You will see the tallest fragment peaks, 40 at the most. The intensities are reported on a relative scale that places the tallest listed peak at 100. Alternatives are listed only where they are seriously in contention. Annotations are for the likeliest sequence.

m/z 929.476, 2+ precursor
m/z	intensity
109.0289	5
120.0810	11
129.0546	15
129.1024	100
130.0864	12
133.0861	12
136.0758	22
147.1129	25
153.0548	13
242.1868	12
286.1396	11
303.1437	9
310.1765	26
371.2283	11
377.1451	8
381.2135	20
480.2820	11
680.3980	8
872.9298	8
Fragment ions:
120.0810: immonium F
129.1024: y_1-18
130.0864: y_1-17
136.0758: immonium Y
147.1129: y_1
242.1868: b_2
310.1765: y_2
371.2283: b_3
381.2135: y_3
480.2820: y_4
680.3980: y_6
872.9298: y_15^2
Top candidate: IKENGVC(cam)TEFSLVAYK, firm, 99%
Calculated monoisotopic mass: 1856.9342 Da
Explained intensity: 78%
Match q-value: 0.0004
Measured neutral mass: 1856.937 Da
Termini: one end was not made by the enzyme

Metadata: Taxonomy: Rattus norvegicus. Conditions of this sample: method: nanoLC-MS/MS, data-dependent acquisition, label-free. Digestion: trypsin.